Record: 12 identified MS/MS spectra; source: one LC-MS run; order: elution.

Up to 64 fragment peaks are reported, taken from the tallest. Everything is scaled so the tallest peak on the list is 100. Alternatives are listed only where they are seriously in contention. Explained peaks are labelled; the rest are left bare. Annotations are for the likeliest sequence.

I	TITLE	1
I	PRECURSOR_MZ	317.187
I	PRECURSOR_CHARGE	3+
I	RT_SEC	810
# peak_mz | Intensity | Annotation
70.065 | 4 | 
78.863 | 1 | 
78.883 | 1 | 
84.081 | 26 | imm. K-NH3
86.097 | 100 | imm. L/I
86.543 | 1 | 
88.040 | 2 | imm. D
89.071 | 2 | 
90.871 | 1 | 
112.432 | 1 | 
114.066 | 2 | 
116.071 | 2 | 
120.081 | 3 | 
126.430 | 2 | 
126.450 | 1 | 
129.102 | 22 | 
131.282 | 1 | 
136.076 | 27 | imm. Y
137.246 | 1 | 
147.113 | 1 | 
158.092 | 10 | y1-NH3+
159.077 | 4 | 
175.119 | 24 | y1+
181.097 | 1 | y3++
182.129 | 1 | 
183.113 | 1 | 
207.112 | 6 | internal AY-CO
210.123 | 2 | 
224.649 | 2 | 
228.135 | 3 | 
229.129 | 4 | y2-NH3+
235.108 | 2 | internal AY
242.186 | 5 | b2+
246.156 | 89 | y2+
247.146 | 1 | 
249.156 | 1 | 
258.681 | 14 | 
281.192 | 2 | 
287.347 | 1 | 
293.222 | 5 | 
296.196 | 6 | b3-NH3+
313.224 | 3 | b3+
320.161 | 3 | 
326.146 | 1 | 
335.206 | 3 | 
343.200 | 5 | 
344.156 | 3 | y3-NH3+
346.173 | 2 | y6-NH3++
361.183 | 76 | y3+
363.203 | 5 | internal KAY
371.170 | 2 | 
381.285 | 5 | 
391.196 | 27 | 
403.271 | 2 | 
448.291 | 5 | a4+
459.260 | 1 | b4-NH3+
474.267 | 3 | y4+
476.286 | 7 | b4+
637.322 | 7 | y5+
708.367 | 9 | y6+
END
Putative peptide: LKAYLDAR, probability 0.98
Backbone bonds with an ion: 6 of 7
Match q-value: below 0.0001
Order not fixed by the main ion series: L1-K2

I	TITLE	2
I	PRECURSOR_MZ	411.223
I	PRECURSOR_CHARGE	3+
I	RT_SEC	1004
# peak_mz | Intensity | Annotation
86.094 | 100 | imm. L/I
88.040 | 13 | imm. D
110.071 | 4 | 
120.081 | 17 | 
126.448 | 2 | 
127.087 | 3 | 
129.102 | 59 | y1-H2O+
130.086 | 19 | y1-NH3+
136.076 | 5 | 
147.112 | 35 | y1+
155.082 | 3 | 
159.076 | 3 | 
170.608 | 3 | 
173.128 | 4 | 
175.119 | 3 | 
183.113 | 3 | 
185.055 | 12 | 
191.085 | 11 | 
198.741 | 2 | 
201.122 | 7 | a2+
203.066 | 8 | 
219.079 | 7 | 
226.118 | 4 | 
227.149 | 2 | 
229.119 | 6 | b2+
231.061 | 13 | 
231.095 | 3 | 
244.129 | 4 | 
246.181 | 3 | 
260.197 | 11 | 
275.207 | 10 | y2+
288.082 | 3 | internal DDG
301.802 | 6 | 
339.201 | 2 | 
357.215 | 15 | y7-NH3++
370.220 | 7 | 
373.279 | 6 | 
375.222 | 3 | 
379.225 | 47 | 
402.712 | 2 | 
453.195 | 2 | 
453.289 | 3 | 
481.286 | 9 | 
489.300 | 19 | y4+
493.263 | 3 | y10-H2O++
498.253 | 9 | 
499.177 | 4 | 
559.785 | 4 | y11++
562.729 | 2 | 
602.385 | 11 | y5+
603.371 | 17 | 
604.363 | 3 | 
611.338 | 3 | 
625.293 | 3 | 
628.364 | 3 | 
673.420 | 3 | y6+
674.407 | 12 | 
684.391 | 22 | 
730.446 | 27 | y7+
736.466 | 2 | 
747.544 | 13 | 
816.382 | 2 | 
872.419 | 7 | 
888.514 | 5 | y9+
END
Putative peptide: IDDGTGAIDVKK, probability 0.99
Backbone bonds with an ion: 9 of 11
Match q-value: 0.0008
Order not fixed by the main ion series: G4-T5, D9-V10

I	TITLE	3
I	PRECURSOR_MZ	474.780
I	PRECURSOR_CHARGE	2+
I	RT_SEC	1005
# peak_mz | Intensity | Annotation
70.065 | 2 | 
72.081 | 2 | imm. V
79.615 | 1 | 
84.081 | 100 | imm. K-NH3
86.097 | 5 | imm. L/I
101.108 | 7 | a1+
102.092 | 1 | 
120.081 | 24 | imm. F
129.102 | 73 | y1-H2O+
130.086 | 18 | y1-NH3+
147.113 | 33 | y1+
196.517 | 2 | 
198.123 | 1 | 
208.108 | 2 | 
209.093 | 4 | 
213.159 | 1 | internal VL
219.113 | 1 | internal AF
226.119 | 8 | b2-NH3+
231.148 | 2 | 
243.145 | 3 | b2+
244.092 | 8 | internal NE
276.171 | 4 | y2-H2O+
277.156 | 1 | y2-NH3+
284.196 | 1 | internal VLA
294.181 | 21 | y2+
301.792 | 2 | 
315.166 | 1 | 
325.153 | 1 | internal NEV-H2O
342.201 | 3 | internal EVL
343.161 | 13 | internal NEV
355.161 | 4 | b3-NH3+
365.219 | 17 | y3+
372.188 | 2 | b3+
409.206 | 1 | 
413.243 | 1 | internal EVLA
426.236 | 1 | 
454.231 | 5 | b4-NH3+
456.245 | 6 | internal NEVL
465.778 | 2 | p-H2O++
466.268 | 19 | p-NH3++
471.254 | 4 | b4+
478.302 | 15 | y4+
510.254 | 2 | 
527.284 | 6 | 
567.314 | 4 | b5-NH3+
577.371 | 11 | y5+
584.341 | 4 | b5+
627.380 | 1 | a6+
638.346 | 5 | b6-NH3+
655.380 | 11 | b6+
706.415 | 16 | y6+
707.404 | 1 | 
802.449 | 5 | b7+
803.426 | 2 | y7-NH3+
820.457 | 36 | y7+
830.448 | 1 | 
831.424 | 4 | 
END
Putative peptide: KNEVLAFK, probability 0.99
Backbone bonds with an ion: 7 of 7
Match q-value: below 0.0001
Order not fixed by the main ion series: none

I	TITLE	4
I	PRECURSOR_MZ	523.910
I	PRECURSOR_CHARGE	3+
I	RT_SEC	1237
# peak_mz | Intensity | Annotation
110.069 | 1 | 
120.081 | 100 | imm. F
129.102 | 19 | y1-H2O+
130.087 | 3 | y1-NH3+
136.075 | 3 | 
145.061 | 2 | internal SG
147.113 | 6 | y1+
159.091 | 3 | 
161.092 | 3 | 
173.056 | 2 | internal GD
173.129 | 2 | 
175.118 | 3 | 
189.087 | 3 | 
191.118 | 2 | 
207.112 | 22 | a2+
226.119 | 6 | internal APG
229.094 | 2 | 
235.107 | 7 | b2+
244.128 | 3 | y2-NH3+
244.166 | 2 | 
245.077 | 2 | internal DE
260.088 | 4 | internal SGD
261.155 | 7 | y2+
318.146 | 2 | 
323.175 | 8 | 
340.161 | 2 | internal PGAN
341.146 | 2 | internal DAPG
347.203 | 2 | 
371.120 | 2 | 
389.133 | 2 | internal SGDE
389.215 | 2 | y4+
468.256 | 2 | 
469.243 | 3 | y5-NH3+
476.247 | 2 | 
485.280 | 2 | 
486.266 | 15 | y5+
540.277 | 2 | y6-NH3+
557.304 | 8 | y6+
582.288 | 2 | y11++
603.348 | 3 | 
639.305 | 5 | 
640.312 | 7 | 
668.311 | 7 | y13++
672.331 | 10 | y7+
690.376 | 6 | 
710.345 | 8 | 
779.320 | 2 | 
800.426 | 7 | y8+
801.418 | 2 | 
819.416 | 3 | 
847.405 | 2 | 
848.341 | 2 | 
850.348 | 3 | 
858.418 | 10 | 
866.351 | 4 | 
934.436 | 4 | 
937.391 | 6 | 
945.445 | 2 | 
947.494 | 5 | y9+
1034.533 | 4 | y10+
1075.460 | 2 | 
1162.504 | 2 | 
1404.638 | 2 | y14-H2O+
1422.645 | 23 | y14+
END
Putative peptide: FSGDESFKDAPGANK, probability 0.99
Backbone bonds with an ion: 12 of 14
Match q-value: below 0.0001
Order not fixed by the main ion series: G3-D4, G12-A13
Apparently also in the isolation window: TSFAYETAR (2+), giving 175.118 -> y1+ | 189.087 -> b2+ | 347.203 -> y3+ | 476.247 -> y4+ | 639.305 -> y5+ | 710.345 -> y6+

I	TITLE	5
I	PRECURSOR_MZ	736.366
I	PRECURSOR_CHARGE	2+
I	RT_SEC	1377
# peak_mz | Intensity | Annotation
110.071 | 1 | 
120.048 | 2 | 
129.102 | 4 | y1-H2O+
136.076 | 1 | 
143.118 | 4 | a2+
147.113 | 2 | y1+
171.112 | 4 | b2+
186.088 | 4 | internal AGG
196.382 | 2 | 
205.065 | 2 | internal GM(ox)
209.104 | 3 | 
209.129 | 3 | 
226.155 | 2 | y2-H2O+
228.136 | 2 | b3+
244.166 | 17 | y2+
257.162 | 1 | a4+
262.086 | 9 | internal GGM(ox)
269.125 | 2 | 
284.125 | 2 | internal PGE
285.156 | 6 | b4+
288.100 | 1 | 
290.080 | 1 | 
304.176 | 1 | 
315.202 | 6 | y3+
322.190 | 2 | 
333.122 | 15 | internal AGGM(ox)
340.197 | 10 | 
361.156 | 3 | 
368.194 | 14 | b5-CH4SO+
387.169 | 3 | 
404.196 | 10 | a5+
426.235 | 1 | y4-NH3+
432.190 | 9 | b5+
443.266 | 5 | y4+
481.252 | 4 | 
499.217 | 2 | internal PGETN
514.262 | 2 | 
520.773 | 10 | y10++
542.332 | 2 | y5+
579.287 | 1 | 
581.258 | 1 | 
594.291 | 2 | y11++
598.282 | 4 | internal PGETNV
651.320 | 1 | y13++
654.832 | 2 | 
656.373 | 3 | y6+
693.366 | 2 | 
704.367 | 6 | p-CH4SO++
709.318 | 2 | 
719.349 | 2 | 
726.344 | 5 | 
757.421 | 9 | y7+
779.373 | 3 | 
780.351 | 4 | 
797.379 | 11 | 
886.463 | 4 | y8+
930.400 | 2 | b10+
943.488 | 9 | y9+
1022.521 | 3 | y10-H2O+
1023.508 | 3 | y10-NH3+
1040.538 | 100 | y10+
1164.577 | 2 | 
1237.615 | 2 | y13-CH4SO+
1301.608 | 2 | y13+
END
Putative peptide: VAGGM(ox)PGETNVQAPK, probability 0.99
Backbone bonds with an ion: 13 of 14
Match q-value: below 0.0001
Order not fixed by the main ion series: V1-A2

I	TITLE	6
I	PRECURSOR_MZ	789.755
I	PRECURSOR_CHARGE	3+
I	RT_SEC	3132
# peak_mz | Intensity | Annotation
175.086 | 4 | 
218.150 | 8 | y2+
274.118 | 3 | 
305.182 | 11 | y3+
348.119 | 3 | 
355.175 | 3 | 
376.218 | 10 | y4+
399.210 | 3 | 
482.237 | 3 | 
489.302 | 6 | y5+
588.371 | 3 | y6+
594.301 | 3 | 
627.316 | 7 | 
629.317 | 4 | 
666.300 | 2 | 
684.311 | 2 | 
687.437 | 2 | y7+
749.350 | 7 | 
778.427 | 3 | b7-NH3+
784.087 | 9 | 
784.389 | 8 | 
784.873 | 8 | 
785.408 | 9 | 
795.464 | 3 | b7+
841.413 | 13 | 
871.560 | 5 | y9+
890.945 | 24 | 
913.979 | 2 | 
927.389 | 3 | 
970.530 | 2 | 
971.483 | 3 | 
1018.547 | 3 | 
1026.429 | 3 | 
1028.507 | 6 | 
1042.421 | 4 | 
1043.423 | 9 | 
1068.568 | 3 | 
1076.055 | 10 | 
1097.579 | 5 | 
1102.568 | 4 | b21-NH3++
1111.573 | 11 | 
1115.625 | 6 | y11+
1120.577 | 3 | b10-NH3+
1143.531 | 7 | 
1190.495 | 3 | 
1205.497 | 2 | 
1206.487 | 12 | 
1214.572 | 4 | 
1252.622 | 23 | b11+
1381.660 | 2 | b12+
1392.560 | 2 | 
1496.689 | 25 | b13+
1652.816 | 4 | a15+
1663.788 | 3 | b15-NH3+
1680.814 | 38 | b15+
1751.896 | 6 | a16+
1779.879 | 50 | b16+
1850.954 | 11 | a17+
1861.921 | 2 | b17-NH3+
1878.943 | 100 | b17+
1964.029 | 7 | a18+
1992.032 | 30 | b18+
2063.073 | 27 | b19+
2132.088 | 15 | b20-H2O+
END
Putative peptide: SQGRLPRPMNDEDALVVIASAK, probability 0.90
Backbone bonds with an ion: 10 of 21
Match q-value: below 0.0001
Order not fixed by the main ion series: S1-R7, P8-D11, A14-L15, A21-K22
Apparently also in the isolation window: DSYADGWGVMVSHR (2+), giving 399.210 -> y3+ | 629.317 -> y5+ | 785.408 -> y7+ | 971.483 -> y8+ | 1028.507 -> y9+ | 1143.531 -> y10+ | 1214.572 -> y11+

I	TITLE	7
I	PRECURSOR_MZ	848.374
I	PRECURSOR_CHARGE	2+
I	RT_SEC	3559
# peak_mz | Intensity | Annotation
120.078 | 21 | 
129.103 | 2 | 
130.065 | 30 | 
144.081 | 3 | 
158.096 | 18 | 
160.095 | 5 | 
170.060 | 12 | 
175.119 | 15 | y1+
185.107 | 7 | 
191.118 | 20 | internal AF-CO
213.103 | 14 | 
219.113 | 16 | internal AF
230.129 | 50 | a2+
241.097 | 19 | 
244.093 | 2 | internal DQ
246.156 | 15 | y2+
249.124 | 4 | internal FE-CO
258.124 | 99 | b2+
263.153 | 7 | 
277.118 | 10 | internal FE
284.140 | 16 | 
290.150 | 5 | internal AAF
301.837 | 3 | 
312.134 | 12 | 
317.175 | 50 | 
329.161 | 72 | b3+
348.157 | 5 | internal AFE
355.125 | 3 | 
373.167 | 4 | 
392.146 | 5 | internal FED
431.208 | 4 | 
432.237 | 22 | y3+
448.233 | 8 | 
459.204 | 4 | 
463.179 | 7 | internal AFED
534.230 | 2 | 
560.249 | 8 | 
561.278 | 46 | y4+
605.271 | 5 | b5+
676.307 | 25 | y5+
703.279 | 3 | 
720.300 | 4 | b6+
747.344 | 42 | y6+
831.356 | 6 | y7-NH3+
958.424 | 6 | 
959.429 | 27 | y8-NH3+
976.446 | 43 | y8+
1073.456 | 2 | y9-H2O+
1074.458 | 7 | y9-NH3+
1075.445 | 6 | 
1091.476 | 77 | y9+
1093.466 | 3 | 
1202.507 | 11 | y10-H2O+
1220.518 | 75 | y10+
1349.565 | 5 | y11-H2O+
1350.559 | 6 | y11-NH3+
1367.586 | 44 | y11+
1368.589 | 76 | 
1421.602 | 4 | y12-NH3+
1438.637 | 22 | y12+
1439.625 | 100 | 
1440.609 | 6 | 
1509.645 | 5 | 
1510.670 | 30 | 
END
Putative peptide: WAAFEDQTADEWAR, probability 0.99
Backbone bonds with an ion: 11 of 13
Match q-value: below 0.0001
Order not fixed by the main ion series: W1-A2, Q7-T8

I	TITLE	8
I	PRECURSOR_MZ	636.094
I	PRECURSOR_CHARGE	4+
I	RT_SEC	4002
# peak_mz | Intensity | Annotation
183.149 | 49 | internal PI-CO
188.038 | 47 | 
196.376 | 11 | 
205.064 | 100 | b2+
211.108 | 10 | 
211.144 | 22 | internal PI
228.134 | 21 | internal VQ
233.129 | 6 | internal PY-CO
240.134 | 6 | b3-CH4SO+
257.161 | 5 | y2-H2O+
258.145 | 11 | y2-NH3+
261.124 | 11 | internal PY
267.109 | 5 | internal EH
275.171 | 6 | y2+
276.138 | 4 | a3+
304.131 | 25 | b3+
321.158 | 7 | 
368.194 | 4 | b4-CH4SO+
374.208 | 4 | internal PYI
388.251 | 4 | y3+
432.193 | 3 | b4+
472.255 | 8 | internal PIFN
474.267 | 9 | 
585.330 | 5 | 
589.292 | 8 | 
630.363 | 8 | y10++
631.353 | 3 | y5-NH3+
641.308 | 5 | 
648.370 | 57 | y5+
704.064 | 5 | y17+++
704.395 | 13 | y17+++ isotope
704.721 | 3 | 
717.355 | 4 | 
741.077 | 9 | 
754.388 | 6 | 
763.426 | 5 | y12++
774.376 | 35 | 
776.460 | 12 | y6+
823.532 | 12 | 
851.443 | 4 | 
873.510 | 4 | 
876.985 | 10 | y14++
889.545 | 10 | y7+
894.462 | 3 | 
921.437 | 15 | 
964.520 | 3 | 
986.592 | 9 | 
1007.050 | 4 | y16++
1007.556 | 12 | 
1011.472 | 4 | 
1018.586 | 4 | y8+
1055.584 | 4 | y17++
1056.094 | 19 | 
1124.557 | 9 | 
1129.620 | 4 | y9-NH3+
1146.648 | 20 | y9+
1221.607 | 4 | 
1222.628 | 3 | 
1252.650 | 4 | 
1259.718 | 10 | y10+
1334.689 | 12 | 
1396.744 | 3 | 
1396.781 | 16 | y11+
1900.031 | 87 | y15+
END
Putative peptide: GM(ox)VQPIFNIEHIQELKPYIQK, probability 0.99
Backbone bonds with an ion: 16 of 20
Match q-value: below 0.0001
Order not fixed by the main ion series: G1-M2, N8-I9, P17-Y18, Q20-K21

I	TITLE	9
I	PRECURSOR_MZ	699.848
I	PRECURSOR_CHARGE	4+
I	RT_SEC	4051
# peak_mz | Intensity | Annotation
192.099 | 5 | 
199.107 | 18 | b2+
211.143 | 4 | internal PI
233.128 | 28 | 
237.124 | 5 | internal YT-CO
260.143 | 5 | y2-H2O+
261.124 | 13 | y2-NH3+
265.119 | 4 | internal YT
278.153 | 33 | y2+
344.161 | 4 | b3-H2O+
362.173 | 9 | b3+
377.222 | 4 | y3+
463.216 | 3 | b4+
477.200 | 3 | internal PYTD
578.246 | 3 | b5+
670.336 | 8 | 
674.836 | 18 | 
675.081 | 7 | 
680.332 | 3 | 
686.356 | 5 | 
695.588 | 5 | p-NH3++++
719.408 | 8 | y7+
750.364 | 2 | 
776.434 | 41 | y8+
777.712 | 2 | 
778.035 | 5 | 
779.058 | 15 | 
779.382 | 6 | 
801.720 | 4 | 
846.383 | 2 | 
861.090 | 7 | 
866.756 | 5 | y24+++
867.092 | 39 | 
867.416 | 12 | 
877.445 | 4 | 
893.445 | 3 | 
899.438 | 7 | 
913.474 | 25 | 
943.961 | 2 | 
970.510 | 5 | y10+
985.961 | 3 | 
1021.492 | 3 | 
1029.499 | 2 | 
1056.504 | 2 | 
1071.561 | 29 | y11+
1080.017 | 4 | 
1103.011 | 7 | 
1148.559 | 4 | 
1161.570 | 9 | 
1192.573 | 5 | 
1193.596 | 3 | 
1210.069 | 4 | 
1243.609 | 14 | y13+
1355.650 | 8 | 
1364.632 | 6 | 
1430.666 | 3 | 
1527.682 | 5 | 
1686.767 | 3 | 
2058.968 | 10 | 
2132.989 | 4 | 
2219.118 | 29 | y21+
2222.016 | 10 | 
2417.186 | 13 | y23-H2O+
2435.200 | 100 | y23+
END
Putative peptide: TPYTDYFRPIIADGDTGHGGLTAVMK, probability 0.90
Backbone bonds with an ion: 11 of 25
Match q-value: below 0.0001
Order not fixed by the main ion series: T1-P2, Y6-D13, G14-D15, G17-H18, G20-A23, M25-K26

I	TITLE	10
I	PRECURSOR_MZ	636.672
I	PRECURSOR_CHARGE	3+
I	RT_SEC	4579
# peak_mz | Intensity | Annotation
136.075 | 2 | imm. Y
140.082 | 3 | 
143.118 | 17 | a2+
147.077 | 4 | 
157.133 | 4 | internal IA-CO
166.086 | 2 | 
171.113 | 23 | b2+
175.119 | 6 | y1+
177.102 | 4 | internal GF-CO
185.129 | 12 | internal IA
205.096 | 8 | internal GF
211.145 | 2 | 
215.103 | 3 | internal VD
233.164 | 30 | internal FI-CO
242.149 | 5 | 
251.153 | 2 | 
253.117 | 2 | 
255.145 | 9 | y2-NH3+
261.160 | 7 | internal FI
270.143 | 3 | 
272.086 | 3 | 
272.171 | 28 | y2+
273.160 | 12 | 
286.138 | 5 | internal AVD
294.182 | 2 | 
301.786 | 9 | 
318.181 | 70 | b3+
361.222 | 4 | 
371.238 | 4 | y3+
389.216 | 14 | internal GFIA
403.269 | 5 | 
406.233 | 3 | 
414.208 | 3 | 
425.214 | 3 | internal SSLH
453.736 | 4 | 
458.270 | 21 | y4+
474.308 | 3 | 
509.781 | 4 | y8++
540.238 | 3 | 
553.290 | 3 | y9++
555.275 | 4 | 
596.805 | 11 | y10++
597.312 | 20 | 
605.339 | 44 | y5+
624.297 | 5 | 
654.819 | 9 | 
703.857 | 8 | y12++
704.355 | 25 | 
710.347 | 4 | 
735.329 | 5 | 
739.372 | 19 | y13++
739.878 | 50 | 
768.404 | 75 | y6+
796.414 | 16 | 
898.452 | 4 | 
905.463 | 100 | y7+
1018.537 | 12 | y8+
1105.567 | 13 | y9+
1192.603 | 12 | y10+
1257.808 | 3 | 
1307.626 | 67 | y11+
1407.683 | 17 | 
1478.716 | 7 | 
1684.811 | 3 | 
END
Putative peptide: LGFIAVDSSLHYFSVPR, probability 0.99
Backbone bonds with an ion: 15 of 16
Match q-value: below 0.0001
Order not fixed by the main ion series: L1-G2

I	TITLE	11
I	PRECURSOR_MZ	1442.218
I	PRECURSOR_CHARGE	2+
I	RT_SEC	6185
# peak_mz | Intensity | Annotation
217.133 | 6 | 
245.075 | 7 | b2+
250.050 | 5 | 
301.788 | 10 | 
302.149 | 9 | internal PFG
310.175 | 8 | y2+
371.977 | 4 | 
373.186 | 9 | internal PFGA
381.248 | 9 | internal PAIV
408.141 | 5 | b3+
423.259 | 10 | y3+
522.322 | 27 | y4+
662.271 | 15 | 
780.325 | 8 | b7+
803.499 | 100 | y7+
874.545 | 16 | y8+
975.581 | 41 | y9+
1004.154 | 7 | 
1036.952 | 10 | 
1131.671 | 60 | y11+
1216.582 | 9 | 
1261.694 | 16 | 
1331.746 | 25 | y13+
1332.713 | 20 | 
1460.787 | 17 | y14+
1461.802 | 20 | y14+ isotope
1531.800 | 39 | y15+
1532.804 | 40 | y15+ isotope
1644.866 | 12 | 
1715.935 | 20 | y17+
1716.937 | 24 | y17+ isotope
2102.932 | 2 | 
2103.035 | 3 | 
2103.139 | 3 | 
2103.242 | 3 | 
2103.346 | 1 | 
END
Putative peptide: DEYPFGASSDVALAEAEGVTAPAIVLYK, probability 0.90
Backbone bonds with an ion: 14 of 27
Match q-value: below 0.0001
Order not fixed by the main ion series: D1-E2, P4-A7, S8-V11, A12-L13, A16-E17, G18-V19, P22-I24, Y27-K28

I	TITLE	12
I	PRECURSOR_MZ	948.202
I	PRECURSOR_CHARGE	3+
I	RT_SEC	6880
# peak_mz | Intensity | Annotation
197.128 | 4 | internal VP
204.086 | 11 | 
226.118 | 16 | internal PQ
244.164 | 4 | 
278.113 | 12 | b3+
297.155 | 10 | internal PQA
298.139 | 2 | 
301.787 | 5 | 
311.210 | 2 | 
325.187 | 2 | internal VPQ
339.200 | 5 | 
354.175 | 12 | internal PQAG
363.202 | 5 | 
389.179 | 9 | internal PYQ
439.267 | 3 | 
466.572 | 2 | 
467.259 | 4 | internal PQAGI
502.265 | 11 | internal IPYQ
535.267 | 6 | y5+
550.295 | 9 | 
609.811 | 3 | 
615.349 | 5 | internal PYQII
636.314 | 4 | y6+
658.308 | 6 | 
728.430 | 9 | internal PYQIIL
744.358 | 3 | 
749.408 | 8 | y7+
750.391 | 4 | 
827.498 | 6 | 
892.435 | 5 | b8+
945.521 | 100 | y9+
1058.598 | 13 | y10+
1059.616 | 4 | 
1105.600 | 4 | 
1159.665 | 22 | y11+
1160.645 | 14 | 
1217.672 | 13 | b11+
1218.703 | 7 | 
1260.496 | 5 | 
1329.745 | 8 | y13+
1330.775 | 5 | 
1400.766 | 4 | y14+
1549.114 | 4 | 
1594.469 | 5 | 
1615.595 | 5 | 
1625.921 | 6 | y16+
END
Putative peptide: GYGIPYQIILVPQAGITLPVLTTGTEK, probability 0.90
Backbone bonds with an ion: 11 of 26
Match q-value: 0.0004
Order not fixed by the main ion series: G1-G3, I4-I8, I9-V11, P12-Q13, G15-I16, P19-V20, T23-K27

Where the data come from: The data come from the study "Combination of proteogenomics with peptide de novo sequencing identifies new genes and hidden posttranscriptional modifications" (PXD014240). The sample under study is from Sordaria macrospora. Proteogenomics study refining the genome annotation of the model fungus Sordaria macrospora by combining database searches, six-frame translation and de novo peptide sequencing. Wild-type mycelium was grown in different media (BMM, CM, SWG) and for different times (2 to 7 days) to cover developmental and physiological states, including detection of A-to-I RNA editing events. The sample: strain: R19027 (wild type); genotype: wild type; genome: PRJNA391581; material: mycelium; time: 7 days; medium: BMM liquid medium; method: trypsin digestion, pH 8. Digestion protease: trypsin.